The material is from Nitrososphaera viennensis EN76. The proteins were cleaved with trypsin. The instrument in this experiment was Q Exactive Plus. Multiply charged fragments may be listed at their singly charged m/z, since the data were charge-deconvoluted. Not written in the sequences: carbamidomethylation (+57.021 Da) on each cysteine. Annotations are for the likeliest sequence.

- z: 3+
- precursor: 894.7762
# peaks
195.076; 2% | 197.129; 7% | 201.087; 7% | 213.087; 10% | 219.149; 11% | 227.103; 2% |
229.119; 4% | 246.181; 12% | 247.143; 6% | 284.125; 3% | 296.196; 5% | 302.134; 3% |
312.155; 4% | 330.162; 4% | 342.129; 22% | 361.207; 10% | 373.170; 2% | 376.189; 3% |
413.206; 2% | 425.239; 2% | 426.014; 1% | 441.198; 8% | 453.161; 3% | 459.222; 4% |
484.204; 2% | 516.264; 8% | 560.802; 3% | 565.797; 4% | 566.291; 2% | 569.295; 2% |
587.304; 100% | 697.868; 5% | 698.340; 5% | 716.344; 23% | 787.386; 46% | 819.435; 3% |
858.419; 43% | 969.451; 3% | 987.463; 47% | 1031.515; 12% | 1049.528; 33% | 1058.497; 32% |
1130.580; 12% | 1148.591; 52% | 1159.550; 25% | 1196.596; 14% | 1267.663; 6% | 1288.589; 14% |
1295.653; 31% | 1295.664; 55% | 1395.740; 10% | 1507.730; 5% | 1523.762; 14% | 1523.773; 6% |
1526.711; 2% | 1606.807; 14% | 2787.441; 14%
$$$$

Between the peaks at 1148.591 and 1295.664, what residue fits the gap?
Gap of 147.073 observed, consistent with residue mass 147.068 for phenylalanine (F).

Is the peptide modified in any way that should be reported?
No reportable modification.

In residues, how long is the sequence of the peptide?
It contains 25 residues.

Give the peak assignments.
197.129 = b(2), 201.087 = int AE, 219.149 = int VF-CO, 227.103 = int EP, 229.119 = int LD, 246.181 = y(2), 247.143 = int VF, 284.125 = int ETA-H2O, 296.196 = b(3), 302.134 = int ETA, 342.129 = int PED, 361.207 = y(3), 373.170 = int TAEA, 376.189 = int FVE, 425.239 = int PVLD, 441.198 = int PEDV, 516.264 = b(10)-H2O++, 565.797 = b(11)-H2O++, 569.295 = y(5)-H2O, 587.304 = y(5), 697.868 = b(13)++, 698.340 = y(6)-H2O, 716.344 = y(6), 787.386 = y(7), 819.435 = b(8), 858.419 = y(8), 969.451 = y(9)-H2O, 987.463 = y(9), 1031.515 = b(10)-H2O, 1049.528 = b(10), 1058.497 = y(10), 1130.580 = b(11)-H2O, 1148.591 = b(11), 1159.550 = y(11), 1267.663 = a(12), 1288.589 = y(12), 1295.664 = b(12), 1523.773 = b(14), 1606.807 = b(15)-H2O

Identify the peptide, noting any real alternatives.
#1 VPVLDGHTETVFVETAEAAEPEDVK [0.99]

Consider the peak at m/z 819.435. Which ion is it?
The peak at m/z 819.435 belongs to b(8), i.e. the first 8 residues (VPVLDGHT), charge 1+.

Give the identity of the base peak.
Ion y(5) is the peak at m/z 587.304: the last 5 residues (PEDVK), charge 1+.

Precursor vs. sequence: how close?
Since the calculated m/z is 894.7763, the error works out to -0.2 ppm.